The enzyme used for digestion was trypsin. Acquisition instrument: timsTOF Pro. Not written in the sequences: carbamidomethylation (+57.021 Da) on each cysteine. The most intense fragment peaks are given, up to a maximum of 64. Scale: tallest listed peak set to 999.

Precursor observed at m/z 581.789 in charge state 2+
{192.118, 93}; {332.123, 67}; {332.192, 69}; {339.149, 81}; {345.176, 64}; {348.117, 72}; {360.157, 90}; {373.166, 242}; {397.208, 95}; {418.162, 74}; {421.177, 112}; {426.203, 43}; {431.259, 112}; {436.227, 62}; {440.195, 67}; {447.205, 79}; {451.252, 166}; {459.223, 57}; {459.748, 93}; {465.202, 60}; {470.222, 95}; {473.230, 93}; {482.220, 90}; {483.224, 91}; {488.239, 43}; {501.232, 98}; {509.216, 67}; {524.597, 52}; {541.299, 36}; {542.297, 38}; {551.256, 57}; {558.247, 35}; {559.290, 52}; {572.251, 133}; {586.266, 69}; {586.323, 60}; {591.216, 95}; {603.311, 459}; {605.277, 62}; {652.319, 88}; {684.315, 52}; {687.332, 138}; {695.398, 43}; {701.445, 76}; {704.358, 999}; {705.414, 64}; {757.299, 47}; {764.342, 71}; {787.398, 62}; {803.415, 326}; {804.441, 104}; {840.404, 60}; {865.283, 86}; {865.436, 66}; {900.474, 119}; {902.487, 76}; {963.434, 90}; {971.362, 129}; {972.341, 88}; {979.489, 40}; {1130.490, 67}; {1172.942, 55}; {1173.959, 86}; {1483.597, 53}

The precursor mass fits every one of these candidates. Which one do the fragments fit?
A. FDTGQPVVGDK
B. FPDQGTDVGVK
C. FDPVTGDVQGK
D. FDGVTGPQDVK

(C)
Matched b and y ions by option: 2 for A, 2 for B, 8 for C and 2 for D.

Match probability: 99%
Peak annotations:
* 332.19 = y3
* 431.26 = y4
* 603.31 = y6
* 704.36 = y7
* 803.42 = y8
* 900.47 = y9
* 360.16 = b3
* 459.22 = b4
* 687.33 = y7-NH3
* 470.22 = PVTGD internal